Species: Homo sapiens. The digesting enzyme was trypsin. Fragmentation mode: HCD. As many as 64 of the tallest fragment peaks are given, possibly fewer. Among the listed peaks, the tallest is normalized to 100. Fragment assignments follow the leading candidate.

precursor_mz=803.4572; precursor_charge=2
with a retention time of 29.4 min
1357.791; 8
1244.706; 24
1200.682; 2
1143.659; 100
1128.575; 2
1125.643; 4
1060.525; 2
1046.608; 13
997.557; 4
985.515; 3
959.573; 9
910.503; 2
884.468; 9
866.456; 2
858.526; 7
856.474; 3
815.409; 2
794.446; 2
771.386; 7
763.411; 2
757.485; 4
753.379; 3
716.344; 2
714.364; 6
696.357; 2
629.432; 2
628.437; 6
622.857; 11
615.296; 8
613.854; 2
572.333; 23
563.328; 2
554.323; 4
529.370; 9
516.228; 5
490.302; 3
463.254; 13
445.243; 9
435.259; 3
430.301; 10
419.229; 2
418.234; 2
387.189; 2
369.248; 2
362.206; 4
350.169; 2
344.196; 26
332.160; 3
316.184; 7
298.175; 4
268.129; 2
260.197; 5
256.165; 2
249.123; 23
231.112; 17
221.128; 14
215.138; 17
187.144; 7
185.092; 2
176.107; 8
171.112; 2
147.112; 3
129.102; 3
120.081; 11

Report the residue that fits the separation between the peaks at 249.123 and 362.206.
With a residue mass of 113.084, leucine or isoleucine (L/I) matches the gap of 113.083.

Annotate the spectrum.
y1 147.112; y2 260.197; y4 430.301; y5 529.370; y6 628.437; y7 757.485; y8 858.526; y9 959.573; y10 1046.608; y11 1143.659; y11²⁺ 572.333; y12 1244.706; y12²⁺ 622.857; y13 1357.791; b2 249.123; b3 362.206; b4 463.254; y1-H2O 129.102; y11-H2O 1125.643; y11-H2O²⁺ 563.328; y12-H2O²⁺ 613.854; b2-H2O 231.112; b3-H2O 344.196; b4-H2O 445.243; b10-NH3 1060.525; a2 221.128; a4 435.259; p-H2O²⁺ 794.446; int. GI 171.112; int. PS 185.092; int. TI-CO 187.144; int. TI 215.138; int. VVG 256.165; int. TIT-H2O 298.175; int. TIT 316.184; int. VVGI 369.248; int. TPST 387.189; int. PSTTQ(deam) 516.228; int. PSTTQ(deam)V 615.296; imm(F) 120.081

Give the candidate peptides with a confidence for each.
FTITPSTTQ(deam)VVGILK (99%)

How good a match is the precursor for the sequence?
That is an error of -1.7 ppm, since the calculated m/z is 803.4585.

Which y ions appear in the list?
y1, y2, y4, y5, y6, y7, y8, y9, y10, y11, y12 and y13.

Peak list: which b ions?
b2, b3 and b4.

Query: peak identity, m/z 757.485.
It is y7 at m/z 757.485: the last 7 residues (QVVGILK), charge 1+.